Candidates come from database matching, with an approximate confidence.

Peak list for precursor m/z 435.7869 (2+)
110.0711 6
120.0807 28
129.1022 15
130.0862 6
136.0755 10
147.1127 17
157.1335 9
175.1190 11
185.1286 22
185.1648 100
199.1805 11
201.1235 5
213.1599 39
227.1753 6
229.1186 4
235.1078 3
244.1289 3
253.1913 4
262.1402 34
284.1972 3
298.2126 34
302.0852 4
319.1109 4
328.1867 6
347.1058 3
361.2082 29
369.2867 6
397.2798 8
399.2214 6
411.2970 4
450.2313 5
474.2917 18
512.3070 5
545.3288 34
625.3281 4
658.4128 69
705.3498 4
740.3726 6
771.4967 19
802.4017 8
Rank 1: VLLALVDK
How sure: 0.99
Error: +0.7 ppm | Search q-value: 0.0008
Ions assigned:
110.0711 6 unassigned
120.0807 28 unassigned
129.1022 15 y1-18
130.0862 6 y1-17
136.0755 10 unassigned
147.1127 17 y1
157.1335 9 internal-LA-28
175.1190 11 unassigned
185.1286 22 internal-LA
185.1648 100 a2
199.1805 11 internal-LL-28
201.1235 5 unassigned
213.1599 39 b2
227.1753 6 internal-LL
229.1186 4 unassigned
235.1078 3 unassigned
244.1289 3 y2-18
253.1913 4 unassigned
262.1402 34 y2
284.1972 3 internal-ALV
298.2126 34 internal-LLA
302.0852 4 unassigned
319.1109 4 unassigned
328.1867 6 internal-LVD
347.1058 3 unassigned
361.2082 29 y3
369.2867 6 a4
397.2798 8 b4
399.2214 6 internal-ALVD
411.2970 4 internal-LLAL
450.2313 5 unassigned
474.2917 18 y4
512.3070 5 unassigned
545.3288 34 y5
625.3281 4 unassigned
658.4128 69 y6
705.3498 4 unassigned
740.3726 6 unassigned
771.4967 19 y7
802.4017 8 unassigned

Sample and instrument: The digest was prepared with trypsin. Instrument: Orbitrap Exploris 480, HCD.